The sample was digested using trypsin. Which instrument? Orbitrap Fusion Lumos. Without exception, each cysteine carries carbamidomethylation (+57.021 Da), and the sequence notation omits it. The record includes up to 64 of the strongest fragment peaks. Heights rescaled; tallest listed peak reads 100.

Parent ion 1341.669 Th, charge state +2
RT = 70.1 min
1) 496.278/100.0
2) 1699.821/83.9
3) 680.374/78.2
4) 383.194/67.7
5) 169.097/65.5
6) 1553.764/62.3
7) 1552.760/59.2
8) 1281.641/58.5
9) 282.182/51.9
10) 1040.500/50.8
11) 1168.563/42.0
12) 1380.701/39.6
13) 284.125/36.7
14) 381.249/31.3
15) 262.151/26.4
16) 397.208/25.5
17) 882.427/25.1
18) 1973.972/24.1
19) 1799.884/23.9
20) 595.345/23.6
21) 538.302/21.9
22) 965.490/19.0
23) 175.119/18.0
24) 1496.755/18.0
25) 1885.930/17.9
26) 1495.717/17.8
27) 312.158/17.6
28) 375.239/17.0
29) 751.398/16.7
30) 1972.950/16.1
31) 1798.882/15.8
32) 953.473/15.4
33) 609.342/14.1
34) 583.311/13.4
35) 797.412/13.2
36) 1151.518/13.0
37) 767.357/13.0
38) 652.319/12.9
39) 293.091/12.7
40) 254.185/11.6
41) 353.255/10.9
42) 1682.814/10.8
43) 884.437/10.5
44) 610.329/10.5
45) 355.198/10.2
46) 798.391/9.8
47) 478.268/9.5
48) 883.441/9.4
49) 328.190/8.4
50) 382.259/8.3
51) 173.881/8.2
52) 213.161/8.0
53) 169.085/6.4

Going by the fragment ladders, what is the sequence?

Precursor m/z 1341.669, charge 2+, neutral mass 2681.323 Da.

The y ladder begins at 19.018 (water plus a proton) and is read from the C-terminus:
y1 175.119: +156.101 = R
y2 262.151: +87.032 = S
y3 375.239: +113.088 = L/I
y4 538.302: +163.063 = Y
y5 609.342: +71.040 = A
y6 680.374: +71.032 = A
y8 882.427: +202.053 = possibly D + S
y9 953.473: +71.046 = A
y10 1040.500: +87.027 = S
y11 1168.563: +128.063 = Q
y12 1281.641: +113.078 = L/I
y13 1380.701: +99.060 = V
y14 1495.717: +115.016 = perhaps D
y16 1699.821: +204.104 = possibly F + G
y17 1798.882: +99.061 = V
y18 1885.930: +87.048 = S
y19 1972.950: +87.020 = S
The whole peptide (MH+) lies 709.38 above the last y ion, matching residues not identified by this step

Here is the b series, read from the N-terminus and starting from a proton (1.007):
b? 312.158: +311.151 = residues not identified by this step
b? 383.194: +71.036 = A
b? 496.278: +113.084 = L/I
b? 595.345: +99.067 = V
b? 797.412: +202.067 = possibly A + M, or D + S
b? 884.437: +87.025 = S

Across the two ladders, b 595.345 to the complement of y 1972.950: 115.04 = D

Putting the steps together: [311.151]ALVDSSV[204.104][115.016]VLQSA[202.053]AAYLSR. This is not a full sequence. L stands for leucine or isoleucine, which have the same mass.

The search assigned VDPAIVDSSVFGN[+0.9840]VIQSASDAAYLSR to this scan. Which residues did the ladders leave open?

VDP accounts for the 311.151 gap (calc. 311.148).
FG accounts for the 204.104 gap (calc. 204.090).
N[+0.9840] accounts for the 115.016 gap (calc. 115.027).
SD accounts for the 202.053 gap (calc. 202.059).
Calculated mass 2681.318 Da; observed 2681.323 Da.

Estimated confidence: 0.98
Assignments:
* 169.10 = int(PA)
* 175.12 = y1
* 213.16 = int(IV)
* 262.15 = y2
* 282.18 = int(PAI)
* 284.13 = int(DPA)
* 312.16 = b3
* 328.19 = int(IVD)
* 355.20 = a4
* 375.24 = y3
* 381.25 = int(PAIV)
* 383.19 = b4
* 397.21 = int(DPAI)
* 478.27 = b5-18
* 496.28 = b5
* 538.30 = y4
* 583.31 = int(PAIVDS)
* 595.35 = b6
* 609.34 = y5
* 680.37 = y6
* 797.41 = b8
* 882.43 = y8
* 884.44 = b9
* 953.47 = y9
* 965.49 = b10-18
* 1040.50 = y10
* 1151.52 = y11-17
* 1168.56 = y11
* 1281.64 = y12
* 1380.70 = y13
* 1495.72 = y14
* 1496.76 = b15-18
* 1552.76 = y15
* 1553.76 = y15 iso1
* 1682.81 = y16-17
* 1699.82 = y16
* 1798.88 = y17
* 1799.88 = y17 iso1
* 1885.93 = y18
* 1972.95 = y19